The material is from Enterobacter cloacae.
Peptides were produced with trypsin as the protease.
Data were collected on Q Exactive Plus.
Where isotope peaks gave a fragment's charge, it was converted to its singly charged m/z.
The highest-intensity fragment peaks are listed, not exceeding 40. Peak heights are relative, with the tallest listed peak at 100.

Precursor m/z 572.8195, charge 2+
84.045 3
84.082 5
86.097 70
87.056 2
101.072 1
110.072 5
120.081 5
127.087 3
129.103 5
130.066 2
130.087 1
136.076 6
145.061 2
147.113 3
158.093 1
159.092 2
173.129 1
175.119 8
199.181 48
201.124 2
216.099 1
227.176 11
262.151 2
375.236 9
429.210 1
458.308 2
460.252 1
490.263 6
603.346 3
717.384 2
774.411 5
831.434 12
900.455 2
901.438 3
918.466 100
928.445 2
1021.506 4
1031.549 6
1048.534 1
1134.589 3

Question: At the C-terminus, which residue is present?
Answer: R = arginine.

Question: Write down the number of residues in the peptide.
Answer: Peptide length = 11 residues.

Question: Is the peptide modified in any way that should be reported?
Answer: None to report.

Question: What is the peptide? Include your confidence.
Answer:
* IISGGNIDLSR (confidence 99%)

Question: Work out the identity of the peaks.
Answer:
86.097  L/I immonium
87.056  N immonium
145.061  internal SG
158.093  y1-NH3+
173.129  internal IS-CO
175.119  y1+
199.181  a2+
201.124  internal IS
227.176  b2+
262.151  y2+
375.236  y3+
490.263  y4+
603.346  y5+
717.384  y6+
774.411  y7+
831.434  y8+
900.455  y9-H2O+
901.438  y9-NH3+
918.466  y9+
1031.549  y10+

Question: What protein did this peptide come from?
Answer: L-threonine dehydratase catabolic TdcB (tdcB, A0A427KR80), residues 309 to 319; it is shared, with other genes numbering 6.

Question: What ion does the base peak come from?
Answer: That's y9+ at m/z 918.466, in other words the last 9 residues (SGGNIDLSR), charge 1+.